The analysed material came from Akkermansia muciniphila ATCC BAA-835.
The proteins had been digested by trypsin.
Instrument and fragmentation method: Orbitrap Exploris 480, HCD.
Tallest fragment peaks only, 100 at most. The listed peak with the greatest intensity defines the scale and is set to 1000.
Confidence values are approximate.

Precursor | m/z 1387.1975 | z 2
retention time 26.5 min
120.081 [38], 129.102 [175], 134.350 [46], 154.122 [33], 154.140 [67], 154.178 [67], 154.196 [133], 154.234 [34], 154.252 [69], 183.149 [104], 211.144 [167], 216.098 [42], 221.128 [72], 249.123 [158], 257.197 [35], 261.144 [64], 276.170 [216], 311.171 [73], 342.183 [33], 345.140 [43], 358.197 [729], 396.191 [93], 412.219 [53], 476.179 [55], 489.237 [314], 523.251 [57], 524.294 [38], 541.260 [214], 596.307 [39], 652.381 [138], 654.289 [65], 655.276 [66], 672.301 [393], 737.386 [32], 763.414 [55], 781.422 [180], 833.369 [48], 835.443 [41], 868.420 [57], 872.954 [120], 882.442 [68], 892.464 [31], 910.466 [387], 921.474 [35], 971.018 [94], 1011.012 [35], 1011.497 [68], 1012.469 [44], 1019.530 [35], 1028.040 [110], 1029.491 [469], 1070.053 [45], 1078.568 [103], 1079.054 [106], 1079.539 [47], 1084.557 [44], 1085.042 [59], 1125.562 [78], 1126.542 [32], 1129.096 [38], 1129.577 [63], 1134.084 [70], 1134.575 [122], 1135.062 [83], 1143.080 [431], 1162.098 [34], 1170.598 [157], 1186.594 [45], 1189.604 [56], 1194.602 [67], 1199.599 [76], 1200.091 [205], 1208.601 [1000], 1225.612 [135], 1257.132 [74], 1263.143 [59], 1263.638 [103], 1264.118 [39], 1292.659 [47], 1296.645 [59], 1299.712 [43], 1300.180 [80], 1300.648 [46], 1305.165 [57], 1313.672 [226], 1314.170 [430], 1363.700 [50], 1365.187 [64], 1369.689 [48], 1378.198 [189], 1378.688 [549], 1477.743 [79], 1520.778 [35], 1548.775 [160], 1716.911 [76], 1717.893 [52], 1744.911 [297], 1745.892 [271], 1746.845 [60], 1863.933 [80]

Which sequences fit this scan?
TFFKKEEPREANAPVPVNTEMPLE
Est. probability: 0.99

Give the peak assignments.
261.14 y2+; 358.20 y3+; 489.24 y4+; 833.37 y7+; 1029.49 y9+; 1225.61 y11+; 1296.65 y12+; 1863.93 y17+; 1125.56 y20++; 1189.60 y21++; 1263.14 y22++; 249.12 b2+; 396.19 b3+; 652.38 b5+; 781.42 b6+; 910.47 b7+; 1292.66 b10+; 1363.70 b11+; 1477.74 b12+; 1548.78 b13+; 1744.91 b15+; 872.95 b15++; 921.47 b16++; 971.02 b17++; 1028.04 b18++; 1078.57 b19++; 1143.08 b20++; 1208.60 b21++; 1257.13 b22++; 1313.67 b23++; 1012.47 y9-NH3+; 763.41 b6-H2O+; 892.46 b7-H2O+; 1019.53 b18-NH3++; 1070.05 b19-NH3++; 1134.08 b20-H2O++; 1134.58 b20-NH3++; 1199.60 b21-H2O++; 1200.09 b21-NH3++; 1305.17 b23-NH3++; 221.13 a2+; 1520.78 a13+; 1716.91 a15+; 1378.20 precursor-H2O++; 1378.69 precursor-NH3++; 183.15 int(PL-CO); 211.14 int(PL); 216.10 int(NT); 257.20 int(KK); 276.17 int(FK); 311.17 int(PVN); 342.18 int(MPL); 345.14 int(NTE); 412.22 int(PVNT); 476.18 int(NTEM); 541.26 int(PVNTE); 672.30 int(PVNTEM); 120.08 imm F; 1263.64 y22++ iso1; 1314.17 b23++ iso1

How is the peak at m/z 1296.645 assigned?
The ion y12+ gives the peak at m/z 1296.645; it corresponds to the last 12 residues (APVPVNTEMPLE), charge 1+.

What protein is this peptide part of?
NADH-quinone oxidoreductase subunit B (nuoB, B2UPT6), residues 170 to 193.

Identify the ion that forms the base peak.
The signal at m/z 1208.601 is annotated b21++: the first 21 residues (TFFKKEEPREANAPVPVNTEM), charge 2+.